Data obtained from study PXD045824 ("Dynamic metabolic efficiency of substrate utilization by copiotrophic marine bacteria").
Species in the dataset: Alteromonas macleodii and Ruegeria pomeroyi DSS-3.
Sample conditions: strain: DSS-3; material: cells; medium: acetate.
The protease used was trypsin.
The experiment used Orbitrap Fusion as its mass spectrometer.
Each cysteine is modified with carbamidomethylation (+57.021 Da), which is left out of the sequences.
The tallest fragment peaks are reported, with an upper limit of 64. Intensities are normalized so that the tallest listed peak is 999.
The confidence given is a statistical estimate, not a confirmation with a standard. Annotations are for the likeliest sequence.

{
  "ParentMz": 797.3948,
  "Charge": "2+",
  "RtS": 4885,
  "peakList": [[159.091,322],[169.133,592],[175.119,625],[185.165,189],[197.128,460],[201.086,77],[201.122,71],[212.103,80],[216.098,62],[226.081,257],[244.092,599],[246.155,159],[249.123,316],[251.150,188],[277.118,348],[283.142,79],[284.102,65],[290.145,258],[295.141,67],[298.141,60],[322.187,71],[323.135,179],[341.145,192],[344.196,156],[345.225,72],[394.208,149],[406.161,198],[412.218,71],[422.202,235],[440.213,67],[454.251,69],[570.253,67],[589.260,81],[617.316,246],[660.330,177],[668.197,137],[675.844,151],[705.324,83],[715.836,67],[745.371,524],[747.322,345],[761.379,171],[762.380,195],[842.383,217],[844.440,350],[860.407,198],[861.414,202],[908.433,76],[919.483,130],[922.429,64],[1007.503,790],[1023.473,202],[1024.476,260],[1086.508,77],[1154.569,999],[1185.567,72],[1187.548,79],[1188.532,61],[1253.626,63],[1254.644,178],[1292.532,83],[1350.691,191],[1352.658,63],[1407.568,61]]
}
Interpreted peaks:
169.13: internal-PV-CO
175.12: y1
197.13: internal-PV
212.10: internal-NP
216.10: a2
226.08: b2-H2O
244.09: b2
246.16: y2
323.14: b3-H2O
341.15: b3
344.20: internal-PVF
412.22: a4
422.20: b4-H2O
440.21: b4
454.25: y4
570.25: b5-NH3
617.32: y5
675.84: y11^2
745.37: y6
844.44: y7
1007.50: y8
1154.57: y9
1350.69: y11
Best hit: ENPVFYVQYAHAR (0.99)
Modifications: none; Molecular formula: C74H104N20O20; Precursor error: +0.9 ppm; Bonds covered: 10 of 12; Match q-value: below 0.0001; Protein: Arginine--tRNA ligase (argS, Q5LQI6); Protein positions: 445-457; Taxon: Ruegeria pomeroyi
Likely also present: FEEYYLGTSPDDR, 2+, precursor 796.35. Ions: b2 277.12, y2 290.15, b3 406.16, y5 589.26, y7 747.32, y8 860.41, y9 1023.47